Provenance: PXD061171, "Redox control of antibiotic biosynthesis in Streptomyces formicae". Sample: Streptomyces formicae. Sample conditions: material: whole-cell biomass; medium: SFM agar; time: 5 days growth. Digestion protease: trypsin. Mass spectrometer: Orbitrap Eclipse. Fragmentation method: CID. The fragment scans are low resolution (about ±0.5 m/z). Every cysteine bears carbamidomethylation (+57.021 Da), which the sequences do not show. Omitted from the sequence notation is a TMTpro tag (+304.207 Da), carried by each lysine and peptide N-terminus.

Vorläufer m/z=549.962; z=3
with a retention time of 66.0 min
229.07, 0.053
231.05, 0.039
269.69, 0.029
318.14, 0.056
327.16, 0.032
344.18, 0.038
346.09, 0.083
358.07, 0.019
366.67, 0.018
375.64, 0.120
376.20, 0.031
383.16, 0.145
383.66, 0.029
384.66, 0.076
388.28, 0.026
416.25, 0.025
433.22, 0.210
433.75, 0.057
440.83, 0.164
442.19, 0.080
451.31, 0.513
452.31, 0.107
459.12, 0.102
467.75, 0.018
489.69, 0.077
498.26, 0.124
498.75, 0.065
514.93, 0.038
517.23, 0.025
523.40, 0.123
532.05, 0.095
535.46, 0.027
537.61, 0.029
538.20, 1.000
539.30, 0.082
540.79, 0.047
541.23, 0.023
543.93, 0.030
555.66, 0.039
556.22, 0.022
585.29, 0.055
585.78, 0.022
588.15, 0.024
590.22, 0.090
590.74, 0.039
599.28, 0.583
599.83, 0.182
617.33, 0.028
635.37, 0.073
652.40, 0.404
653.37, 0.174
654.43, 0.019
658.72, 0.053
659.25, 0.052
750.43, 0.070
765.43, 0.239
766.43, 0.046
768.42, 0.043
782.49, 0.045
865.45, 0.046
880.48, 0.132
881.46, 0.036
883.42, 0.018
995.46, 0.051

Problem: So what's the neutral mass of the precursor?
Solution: Evaluating 3 × (m/z − 1.00728) gives 1646.864 Da.

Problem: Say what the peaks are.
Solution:
- 269.69: y2++
- 383.16: b4++
- 384.66: y4++
- 433.22: y5-H2O++ or y1-H2O
- 440.83: b5++
- 442.19: y5++
- 451.31: y1
- 498.26: b6++
- 523.40: b2
- 538.20: y2
- 539.30: y2 M+1
- 599.28: b8++ or y8++
- 652.40: b3
- 653.37: y3
- 654.43: y3 M+1
- 750.43: y4-H2O
- 765.43: b4
- 766.43: b4 M+1
- 768.42: y4
- 865.45: y5-H2O
- 880.48: b5
- 881.46: b5 M+1
- 883.42: y5
- 995.46: b6

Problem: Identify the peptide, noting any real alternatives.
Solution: FAELDDDSK
Match probability: 0.99

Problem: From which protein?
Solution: Chitin binding protein (KY5_0914, A0A291Q2U6), residues 77 to 85; it is shared, with other genes numbering 1.

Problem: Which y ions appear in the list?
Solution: y1, y2, y3, y4 and y5.

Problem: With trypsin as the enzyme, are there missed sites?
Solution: The peptide contains none.

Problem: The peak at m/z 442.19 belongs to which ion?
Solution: Ion: y5++. m/z: 442.19. Corresponds to the last 5 residues (DDDSK), charge 2+.